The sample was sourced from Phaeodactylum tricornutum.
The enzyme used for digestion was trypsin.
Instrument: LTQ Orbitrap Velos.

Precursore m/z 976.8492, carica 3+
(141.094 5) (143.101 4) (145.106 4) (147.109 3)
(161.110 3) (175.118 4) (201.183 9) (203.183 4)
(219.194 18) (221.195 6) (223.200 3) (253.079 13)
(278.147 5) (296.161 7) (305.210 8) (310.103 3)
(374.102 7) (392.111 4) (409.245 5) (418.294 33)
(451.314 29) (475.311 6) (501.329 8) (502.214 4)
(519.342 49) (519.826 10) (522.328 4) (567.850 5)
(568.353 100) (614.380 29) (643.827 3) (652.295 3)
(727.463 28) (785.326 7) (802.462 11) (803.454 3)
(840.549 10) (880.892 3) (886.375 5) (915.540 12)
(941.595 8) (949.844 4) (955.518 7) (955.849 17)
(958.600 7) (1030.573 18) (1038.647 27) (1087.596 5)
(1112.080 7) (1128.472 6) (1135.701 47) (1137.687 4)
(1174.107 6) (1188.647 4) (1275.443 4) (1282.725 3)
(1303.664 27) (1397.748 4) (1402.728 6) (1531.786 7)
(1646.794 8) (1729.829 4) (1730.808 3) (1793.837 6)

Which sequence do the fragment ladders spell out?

The precursor is at m/z 976.8492, its charge is 3+, and its neutral mass is 2927.526 Da.

y ions read from the C-terminal end; the starting point is water plus a proton (19.018):
y1 451.314: +432.296 = K(+304.21)
y2 614.380: +163.066 = Y
y3 727.463: +113.083 = L/I
y4 840.549: +113.086 = L/I
y5 941.595: +101.046 = T
y6 1038.647: +97.052 = P
y7 1135.701: +97.054 = P
y8 1282.725: +147.024 = M(+15.99)
y9 1397.748: +115.023 = D
The gap from the last y ion to the whole peptide (MH+) is 1530.79, which corresponds to an open gap

b ions: N-terminus first, starting mass one proton (1.007):
b1 418.294: +417.287 = L/I with the terminal +304.21
b2 519.342: +101.048 = T
b 802.462: +283.120 = a mass that would fit P + W
b 915.540: +113.078 = L/I
b 1030.573: +115.033 = D
b 1087.596: +57.023 = G
b 1188.647: +101.051 = T
b 1303.664: +115.017 = D
b 1402.728: +99.064 = V
b 1531.786: +129.058 = E
b 1646.794: +115.008 = D
b 1793.837: +147.043 = M(+15.99)

Together the steps give [iTRAQ8plex]-LT[283.120 Da]LDGTDVEDM[Oxidation]PPTLLYK[iTRAQ8plex], with each open stretch written as its mass. L is written for L/I.

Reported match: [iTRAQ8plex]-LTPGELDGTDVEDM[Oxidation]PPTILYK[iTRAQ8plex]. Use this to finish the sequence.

PGE weighs 283.117, for the gap of 283.120.
The whole peptide comes to 2927.530 Da, against 2927.526 measured.

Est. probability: 99%
Ions assigned:
y1 +K[iTRAQ8plex]: 451.314
y2 +Y: 614.380
y3 +L: 727.463
y4 +I: 840.549
y5 +T: 941.595
y6 +P: 1038.647
y6++: 519.826
y7 +P: 1135.701
y7++: 568.353
y8 +M[Oxidation]: 1282.725
y9 +D: 1397.748
b1 +[iTRAQ8plex]-L: 418.294
b2 +T: 519.342
b5 +PGE: 802.462
b6 +L: 915.540
b7 +D: 1030.573
b8 +G: 1087.596
b9 +T: 1188.647
b10 +D: 1303.664
b11 +V: 1402.728
b12 +E: 1531.786
b13 +D: 1646.794
b14 +M[Oxidation]: 1793.837
b2-H2O: 501.329
b14-CH4SO: 1729.829
p-CH4SO+++: 955.518
internal-PPT-H2O: 278.147
internal-PPT: 296.161
internal-EDM[Oxidation]-H2O: 374.102
internal-EDM[Oxidation]: 392.111
internal-PPTI: 409.245
internal-PPTIL: 522.328
intact tag: 305.210
p-CH4SO+++ iso1: 955.849